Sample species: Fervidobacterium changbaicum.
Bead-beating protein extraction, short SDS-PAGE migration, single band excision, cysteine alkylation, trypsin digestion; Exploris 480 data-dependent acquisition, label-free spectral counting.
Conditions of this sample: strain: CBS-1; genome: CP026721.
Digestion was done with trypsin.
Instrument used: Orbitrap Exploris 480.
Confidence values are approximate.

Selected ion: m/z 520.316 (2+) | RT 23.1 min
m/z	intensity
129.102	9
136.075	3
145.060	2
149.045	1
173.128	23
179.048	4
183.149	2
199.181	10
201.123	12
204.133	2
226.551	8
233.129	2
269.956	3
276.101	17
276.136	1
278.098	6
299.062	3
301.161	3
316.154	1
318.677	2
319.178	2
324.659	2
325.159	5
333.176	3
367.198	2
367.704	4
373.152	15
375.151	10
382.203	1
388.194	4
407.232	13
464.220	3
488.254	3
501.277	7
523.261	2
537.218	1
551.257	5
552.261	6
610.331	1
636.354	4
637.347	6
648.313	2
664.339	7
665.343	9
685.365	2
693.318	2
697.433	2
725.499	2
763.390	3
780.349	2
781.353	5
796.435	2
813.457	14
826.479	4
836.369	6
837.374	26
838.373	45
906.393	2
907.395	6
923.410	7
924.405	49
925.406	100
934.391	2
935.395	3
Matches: {"LIPLRNEGK": "fairly confident"}
Modified residues: none; Molecular formula: C46H82N14O13; Share of listed intensity explained: 11%; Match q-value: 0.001; Taxon: Fervidobacterium changbaicum
Ion assignments: y(2) at 204.133; y(3) at 333.176; y(7) at 813.457; y(7)^2 at 407.232; y(1)-18 at 129.102; y(3)-17 at 316.154; y(7)-17 at 796.435; a(2) at 199.181